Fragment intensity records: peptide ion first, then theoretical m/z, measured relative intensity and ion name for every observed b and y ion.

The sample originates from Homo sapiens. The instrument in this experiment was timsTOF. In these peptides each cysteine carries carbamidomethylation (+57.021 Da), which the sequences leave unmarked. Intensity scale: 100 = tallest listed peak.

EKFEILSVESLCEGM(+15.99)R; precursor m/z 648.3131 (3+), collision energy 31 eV
379.176: 100 y3
405.213: 100 b3
668.249: 79 y5
705.342: 85 y12++
760.424: 85 b6
781.333: 40 y6
868.365: 50 y7
1075.567: 50 b9

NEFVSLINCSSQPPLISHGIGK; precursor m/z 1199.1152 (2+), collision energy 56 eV
244.093: 86 b2
490.230: 66 b4
598.331: 79 y6
690.346: 31 b6
711.415: 100 y7
803.430: 65 b7
1018.604: 19 y10
1077.503: 36 b9

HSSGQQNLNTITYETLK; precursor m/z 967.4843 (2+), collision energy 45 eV
225.098: 53 b2
260.197: 100 y2
625.269: 96 b6
653.350: 73 y5
739.312: 45 b7
754.398: 58 y6
966.439: 93 b9
968.530: 67 y8
1082.573: 46 y9
1180.571: 27 b11
1281.618: 61 b12

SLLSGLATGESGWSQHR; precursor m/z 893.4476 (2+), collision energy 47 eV
401.239: 33 b4
458.261: 43 b5
527.268: 69 y4
571.345: 68 b6
642.382: 97 b7
713.348: 100 y5
770.369: 73 y6
800.451: 71 b9
857.401: 63 y7
986.444: 40 y8
1043.465: 71 y9
1144.513: 46 y10
1215.550: 71 y11
1328.634: 51 y12
1385.656: 24 y13
1472.688: 10 y14

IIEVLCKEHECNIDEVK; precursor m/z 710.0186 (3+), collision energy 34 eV
356.218: 24 b3
375.224: 54 y3
455.286: 40 b4
490.251: 9 y4
503.729: 72 y8++
568.370: 38 b5
603.335: 27 y5
626.324: 41 b10++
636.780: 70 y10++
700.827: 35 y11++
706.339: 50 b11++
717.378: 37 y6
780.843: 32 y12++
837.385: 22 y13++
877.408: 36 y7
877.416: 11 b14++
886.919: 31 y14++
941.937: 23 b15++
951.440: 100 y15++
991.471: 33 b16++
1007.982: 41 y16++
1122.598: 16 b9
1143.510: 15 y9
1272.552: 20 y10

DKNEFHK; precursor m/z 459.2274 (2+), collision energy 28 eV
244.129: 26 b2
284.172: 31 y2
358.172: 19 b3
431.240: 17 y3
487.215: 26 b4
560.283: 34 y4
634.283: 7 b5
674.326: 100 y5
771.342: 33 b6
802.421: 51 y6

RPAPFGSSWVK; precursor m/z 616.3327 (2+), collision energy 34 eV
626.341: 47 b6
713.373: 35 b7
800.405: 100 b8
907.467: 58 y8
986.484: 21 b9
1075.557: 33 y10
1085.553: 30 b10

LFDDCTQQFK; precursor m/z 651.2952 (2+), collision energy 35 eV
294.181: 48 y2
376.187: 48 b3
422.240: 77 y3
550.298: 85 y4
651.244: 37 b5
651.346: 100 y5
811.377: 79 y6
926.404: 84 y7
1041.431: 70 y8
1188.499: 38 y9

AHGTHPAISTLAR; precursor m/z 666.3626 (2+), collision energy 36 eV
367.172: 27 b4
504.231: 58 b5
547.320: 73 y5
828.494: 100 y8
965.553: 70 y9
1123.622: 28 y11

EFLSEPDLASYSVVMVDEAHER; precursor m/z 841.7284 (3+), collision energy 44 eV
277.118: 95 b2
390.202: 49 b3
441.220: 48 y3
477.234: 51 b4
512.258: 100 y4
606.277: 52 b5
636.306: 53 y11++
641.300: 59 y5
756.327: 38 y6
761.354: 23 y13++
796.872: 38 y14++
818.357: 42 b7
855.396: 21 y7
910.928: 53 y16++
931.441: 12 b8
959.454: 54 y17++
986.436: 76 y8
1002.478: 35 b9
1023.975: 16 y18++
1085.504: 32 y9
1184.573: 49 y10
1271.605: 15 y11
1434.668: 21 y12
1521.700: 17 y13
1592.737: 26 y14

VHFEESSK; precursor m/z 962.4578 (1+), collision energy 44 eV
384.203: 100 b3
450.219: 62 y4
513.246: 31 b4
579.262: 79 y5
642.288: 54 b5
726.330: 61 y6
729.320: 53 b6
816.352: 69 b7
863.389: 95 y7

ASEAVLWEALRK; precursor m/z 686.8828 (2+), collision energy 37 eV
288.119: 100 b3
458.225: 30 b5
571.309: 53 b6
616.378: 41 y5
802.457: 50 y6
886.430: 37 b8
915.541: 9 y7
1014.609: 38 y8
1085.647: 47 y9